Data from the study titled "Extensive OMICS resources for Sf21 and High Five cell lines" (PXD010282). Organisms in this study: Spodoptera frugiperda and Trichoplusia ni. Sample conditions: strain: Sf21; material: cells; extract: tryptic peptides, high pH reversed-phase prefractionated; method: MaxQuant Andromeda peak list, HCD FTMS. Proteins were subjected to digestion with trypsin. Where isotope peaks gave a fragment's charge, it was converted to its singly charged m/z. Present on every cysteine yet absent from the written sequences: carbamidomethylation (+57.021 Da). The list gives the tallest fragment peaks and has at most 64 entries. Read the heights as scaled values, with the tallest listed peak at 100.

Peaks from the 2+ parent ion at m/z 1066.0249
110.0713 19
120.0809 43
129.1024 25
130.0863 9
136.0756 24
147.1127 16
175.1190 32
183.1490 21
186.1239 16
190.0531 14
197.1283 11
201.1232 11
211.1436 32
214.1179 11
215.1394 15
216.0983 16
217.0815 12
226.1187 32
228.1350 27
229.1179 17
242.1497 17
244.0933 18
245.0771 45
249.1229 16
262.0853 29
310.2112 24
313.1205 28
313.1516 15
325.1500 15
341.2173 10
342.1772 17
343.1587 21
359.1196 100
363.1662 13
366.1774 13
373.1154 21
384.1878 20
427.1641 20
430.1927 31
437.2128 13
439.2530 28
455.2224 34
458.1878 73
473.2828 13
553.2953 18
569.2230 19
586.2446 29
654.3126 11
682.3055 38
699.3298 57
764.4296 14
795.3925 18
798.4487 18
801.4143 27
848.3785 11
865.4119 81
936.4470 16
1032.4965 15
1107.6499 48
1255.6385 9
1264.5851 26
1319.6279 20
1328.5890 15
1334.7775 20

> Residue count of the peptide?
It has 19 residues.

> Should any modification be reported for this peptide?
Yes. Reportable: oxidation on M18.

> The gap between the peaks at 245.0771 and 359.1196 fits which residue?
The two peaks differ by 114.0425; this matches asparagine (N), residue mass 114.0429.

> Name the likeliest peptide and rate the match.
DENVQILPQSAAPLVENM[+15.9949]F, probability 99%

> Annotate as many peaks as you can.
Imm-F 120.0809, a2 217.0815, b2 245.0771, y2-64 249.1229, internal PLV 310.2112, y2 313.1205, internal PQS 313.1516, internal ENV-18 325.1500, internal VQI 341.2173, internal NVQ 342.1772, internal ENV 343.1587, b3 359.1196, y3-64 363.1662, internal PQSA 384.1878, y3 427.1641, a4 430.1927, internal PLVE 439.2530, internal PQSAA 455.2224, b4 458.1878, internal PLVEN 553.2953, b5-17 569.2230, b5 586.2446, b6-17 682.3055, b6 699.3298, b7-17 795.3925, y7-64 801.4143, y7-17 848.3785, y7 865.4119, y8 936.4470, y12-64 1255.6385, y12 1319.6279

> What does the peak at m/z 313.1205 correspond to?
The signal at m/z 313.1205 is annotated y2: the last 2 residues (MF), charge 1+.

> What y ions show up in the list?
y2, y3, y7, y8 and y12.

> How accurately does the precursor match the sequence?
Calc. m/z 1066.0224, error +2.3 ppm.

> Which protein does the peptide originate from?
ER membrane protein complex subunit 1 (LOC118269651, A0A9R0D5H1, Spodoptera frugiperda), residues 575 to 593; number of other genes with the same peptide: 1.